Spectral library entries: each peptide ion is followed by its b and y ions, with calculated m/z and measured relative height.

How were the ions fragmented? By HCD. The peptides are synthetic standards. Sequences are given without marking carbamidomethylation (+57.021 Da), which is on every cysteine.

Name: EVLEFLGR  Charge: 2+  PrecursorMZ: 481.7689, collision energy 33
175.119 170 y1+
229.118 230 b2+
232.140 220 y2+
342.202 30 b3+
345.224 250 y3+
492.293 849 y4+
621.336 889 y5+
734.420 999 y6+
833.488 20 y7+

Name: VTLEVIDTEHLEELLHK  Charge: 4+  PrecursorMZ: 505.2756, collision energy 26
147.113 20 y1+
201.123 190 b2+
284.172 60 y2+
314.207 20 b3+
397.256 30 y3+
416.891 20 y10+++
443.250 210 b4+
455.233 40 y11+++
492.928 60 y12+++
509.788 70 y8++
525.951 20 y13+++
542.318 130 b5+
574.309 50 y9++
606.660 40 y15+++
624.833 210 y10++
625.835 40 b11++
639.382 20 y5+
640.342 10 y16+++
682.346 999 y11++
738.888 400 y12++
768.425 40 y6+
788.422 380 y13++
852.944 280 y14++
881.509 40 y7+
1018.568 20 y8+

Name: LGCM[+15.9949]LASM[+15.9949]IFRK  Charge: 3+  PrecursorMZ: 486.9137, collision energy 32
147.113 220 y1+
171.113 372 b2+
282.187 85 y4++
303.214 237 y2+
331.143 220 b3+
355.705 102 y5++
399.221 322 y6++
434.739 271 y7++
450.282 830 y3+
478.179 440 b4+
491.281 339 y8++
563.366 626 y4+
564.799 457 y9++
591.263 203 b5+
644.814 356 y10++
662.300 119 b6+
673.325 999 y11++
710.402 271 y5+
797.434 863 y6+
868.471 796 y7+
981.555 390 y8+
1128.590 102 y9+

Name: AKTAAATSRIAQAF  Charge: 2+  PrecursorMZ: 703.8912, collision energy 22
166.086 20 y1+
200.139 270 b2+
237.123 50 y2+
301.187 60 b3+
365.182 110 y3+
372.224 90 b4+
436.219 60 y4+
443.261 120 b5+
486.285 10 b10++
514.298 110 b6+
521.804 40 b11++
549.303 30 y5+
585.833 649 b12++
604.325 10 y12++
615.346 50 b7+
621.352 999 b13++
668.373 50 y13++
702.378 20 b8+
705.404 40 y6+
792.436 80 y7+
858.479 40 b9+
893.484 140 y8+
964.521 160 y9+
971.563 90 b10+
1035.558 130 y10+
1042.600 110 b11+
1106.595 90 y11+
1170.659 20 b12+
1207.643 190 y12+

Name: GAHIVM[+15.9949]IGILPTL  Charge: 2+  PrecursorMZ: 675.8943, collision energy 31
233.150 170 y2+
266.125 100 b3+
330.202 999 y3+
379.209 110 b4+
398.213 90 b8++
443.286 100 y4+
454.755 30 b9++
478.277 110 b5+
625.313 140 b6+
738.397 160 b7+
795.418 270 b8+
908.502 420 b9+
1021.586 400 b10+

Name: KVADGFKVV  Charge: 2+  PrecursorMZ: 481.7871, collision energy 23
118.086 50 y1+
217.155 290 y2+
228.171 100 b2+
299.208 30 b3+
345.250 50 y3+
373.713 100 b7++
414.235 440 b4+
423.248 999 b8++
492.318 10 y4+
549.340 100 y5+
618.325 300 b6+
664.366 70 y6+
735.404 420 y7+
746.420 500 b7+
834.472 230 y8+
845.488 70 b8+

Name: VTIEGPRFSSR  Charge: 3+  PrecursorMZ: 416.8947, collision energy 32
175.119 110 y1+
201.123 70 b2+
349.183 30 y3+
375.206 20 y6++
403.717 460 y7++
468.238 270 y8++
496.251 60 y4+
524.780 739 y9++
575.304 999 y10++

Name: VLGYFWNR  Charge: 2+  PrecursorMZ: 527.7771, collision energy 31
175.119 30 y1+
213.160 170 b2+
270.181 70 b3+
289.162 20 y2+
475.241 90 y3+
478.243 10 y7++
622.310 200 y4+
785.373 90 y5+
842.394 999 y6+
955.478 140 y7+

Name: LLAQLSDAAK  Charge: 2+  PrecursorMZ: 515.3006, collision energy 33
147.113 190 y1+
218.150 40 y2+
227.175 310 b2+
289.187 100 y3+
298.213 40 b3+
404.214 50 y4+
426.271 20 b4+
491.246 190 y5+
604.330 330 y6+
732.389 190 y7+
803.426 999 y8+
916.510 160 y9+

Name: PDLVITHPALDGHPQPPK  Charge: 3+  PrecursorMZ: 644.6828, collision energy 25
147.113 50 y1+
213.087 370 b2+
326.171 370 b3+
341.218 430 y3+
352.198 30 y6++
380.709 50 y7++
425.239 260 b4+
566.330 220 y5+
578.809 380 y11++
639.371 30 b6+
647.339 240 y12++
683.859 220 b13++
697.862 559 y13++
754.404 999 y14++
760.410 40 y7+
776.430 50 b7+
796.415 340 b15++
803.939 619 y15++
860.481 679 y16++
917.994 589 y17++
988.521 40 y9+
1156.611 250 y11+
1172.631 50 b11+

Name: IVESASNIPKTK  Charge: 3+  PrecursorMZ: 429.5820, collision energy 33
147.113 60 y1+
213.160 150 b2+
237.158 20 y4++
248.160 200 y2+
342.202 30 b3+
376.255 70 y3+
394.237 40 y7++
429.756 30 y8++
473.308 999 y4+
537.793 20 y10++
586.392 110 y5+
700.435 100 y6+
787.467 200 y7+
858.504 110 y8+
945.536 130 y9+
1074.579 20 y10+

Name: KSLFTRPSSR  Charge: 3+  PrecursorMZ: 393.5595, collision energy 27
175.119 30 y1+
352.196 20 y6++
425.730 90 y7++
446.236 50 y4+
482.272 230 y8++
502.780 10 b9++
525.788 999 y9++

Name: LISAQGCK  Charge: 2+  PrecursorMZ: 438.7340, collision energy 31
147.113 30 y1+
227.175 100 b2+
307.143 90 y2+
364.165 190 y3+
492.223 90 y4+
563.261 90 y5+
650.293 999 y6+
763.377 110 y7+

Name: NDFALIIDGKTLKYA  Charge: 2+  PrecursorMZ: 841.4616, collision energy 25
230.077 260 b2+
253.118 290 y2+
377.146 679 b3+
381.213 260 y3+
448.183 909 b4+
561.267 919 b5+
595.345 80 y5+
617.874 90 y11++
653.392 90 y12++
674.351 619 b6+
715.406 150 b13++
726.927 340 y13++
780.461 340 y7+
787.435 120 b7+
796.938 659 b14++
895.488 410 y8+
902.462 100 b8+
1008.572 999 y9+
1121.656 799 y10+
1188.626 100 b11+
1234.741 370 y11+
1301.710 280 b12+
1305.778 230 y12+
1429.805 150 b13+